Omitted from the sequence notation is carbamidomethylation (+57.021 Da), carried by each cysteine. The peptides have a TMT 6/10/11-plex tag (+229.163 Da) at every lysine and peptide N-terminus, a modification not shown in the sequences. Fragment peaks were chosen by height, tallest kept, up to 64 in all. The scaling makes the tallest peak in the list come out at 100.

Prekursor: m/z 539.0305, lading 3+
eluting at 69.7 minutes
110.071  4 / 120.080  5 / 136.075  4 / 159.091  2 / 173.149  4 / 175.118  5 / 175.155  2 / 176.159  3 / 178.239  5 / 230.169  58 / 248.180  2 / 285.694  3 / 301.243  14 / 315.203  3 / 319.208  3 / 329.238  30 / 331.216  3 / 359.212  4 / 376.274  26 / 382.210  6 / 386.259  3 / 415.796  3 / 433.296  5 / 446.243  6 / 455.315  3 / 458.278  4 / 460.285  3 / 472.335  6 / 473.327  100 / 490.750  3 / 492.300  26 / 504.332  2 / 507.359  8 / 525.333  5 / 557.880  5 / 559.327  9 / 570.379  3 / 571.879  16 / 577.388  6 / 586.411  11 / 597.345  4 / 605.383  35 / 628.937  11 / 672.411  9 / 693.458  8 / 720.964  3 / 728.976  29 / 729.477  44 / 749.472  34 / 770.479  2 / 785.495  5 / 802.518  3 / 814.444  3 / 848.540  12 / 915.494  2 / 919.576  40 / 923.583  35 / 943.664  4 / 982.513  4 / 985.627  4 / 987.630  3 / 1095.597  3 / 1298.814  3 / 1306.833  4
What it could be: {"ESLILKPK": 0.99}
Modifications: only the fixed ones; Calculated mass: 1614.0689 Da; Precursor error: +0.5 ppm; Matched intensity: 37%; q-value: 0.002; Organism: Felis catus; Neutral mass: 1614.070 Da; Order taken from the database: none
Peak assignments:
110.071  4 none / 120.080  5 none / 136.075  4 none / 159.091  2 none / 173.149  4 none / 175.118  5 none / 175.155  2 none / 176.159  3 none / 178.239  5 none / 230.169  58 intact tag / 248.180  2 none / 285.694  3 none / 301.243  14 none / 315.203  3 none / 319.208  3 none / 329.238  30 none / 331.216  3 a1+ / 359.212  4 b1+ / 376.274  26 y1+ / 382.210  6 none / 386.259  3 none / 415.796  3 y3++ / 433.296  5 none / 446.243  6 b2+ / 455.315  3 y2-H2O+ / 458.278  4 none / 460.285  3 none / 472.335  6 y4++ / 473.327  100 y2+ / 490.750  3 none / 492.300  26 none / 504.332  2 none / 507.359  8 none / 525.333  5 none / 557.880  5 none / 559.327  9 b3+ / 570.379  3 none / 571.879  16 b6++ / 577.388  6 none / 586.411  11 none / 597.345  4 none / 605.383  35 none / 628.937  11 y7++ / 672.411  9 b4+ / 693.458  8 none / 720.964  3 none / 728.976  29 none / 729.477  44 none / 749.472  34 none / 770.479  2 none / 785.495  5 b5+ / 802.518  3 none / 814.444  3 none / 848.540  12 none / 915.494  2 none / 919.576  40 none / 923.583  35 none / 943.664  4 y4+ / 982.513  4 none / 985.627  4 none / 987.630  3 none / 1095.597  3 none / 1298.814  3 none / 1306.833  4 none

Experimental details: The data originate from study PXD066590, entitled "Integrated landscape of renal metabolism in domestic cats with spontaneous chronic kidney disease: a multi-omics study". Material from Felis catus was analysed. Conditions of this sample: material: kidney cortex. Cleavage enzyme: trypsin. Run on Orbitrap Fusion Lumos.